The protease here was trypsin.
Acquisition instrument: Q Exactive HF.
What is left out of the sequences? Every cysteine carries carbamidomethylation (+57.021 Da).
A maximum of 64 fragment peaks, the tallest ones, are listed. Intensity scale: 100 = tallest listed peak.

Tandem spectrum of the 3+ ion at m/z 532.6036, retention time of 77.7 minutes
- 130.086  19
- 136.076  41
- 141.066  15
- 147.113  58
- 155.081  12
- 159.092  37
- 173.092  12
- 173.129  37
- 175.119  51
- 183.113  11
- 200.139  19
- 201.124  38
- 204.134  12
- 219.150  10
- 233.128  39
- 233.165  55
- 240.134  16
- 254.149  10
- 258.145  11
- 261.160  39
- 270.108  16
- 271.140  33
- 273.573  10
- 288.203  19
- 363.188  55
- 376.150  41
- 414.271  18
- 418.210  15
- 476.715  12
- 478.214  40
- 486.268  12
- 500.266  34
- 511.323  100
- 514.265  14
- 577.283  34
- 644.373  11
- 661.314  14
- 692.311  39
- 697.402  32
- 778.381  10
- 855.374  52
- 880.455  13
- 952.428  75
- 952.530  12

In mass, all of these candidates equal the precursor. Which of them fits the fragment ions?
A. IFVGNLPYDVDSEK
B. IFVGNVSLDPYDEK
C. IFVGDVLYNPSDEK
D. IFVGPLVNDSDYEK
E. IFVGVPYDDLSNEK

It is A, IFVGNLPYDVDSEK. b and y ions matched in the spectrum: 10 for A, 2 for B, 3 for C, 2 for D and 2 for E.

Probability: 99%
Peak assignments: 130.086 is y(1)-NH3, 136.076 is imm. Y, 147.113 is y(1), 173.092 is y(3)-H2O 2+, 233.165 is a(2), 258.145 is y(2)-H2O, 261.160 is b(2), 271.140 is int VGN, 363.188 is y(3), 376.150 is int PYD, 418.210 is int FVGN, 476.715 is y(8) 2+, 478.214 is y(4), 514.265 is b(5)-NH3, 577.283 is y(5), 644.373 is b(6), 692.311 is y(6), 855.374 is y(7), 952.428 is y(8)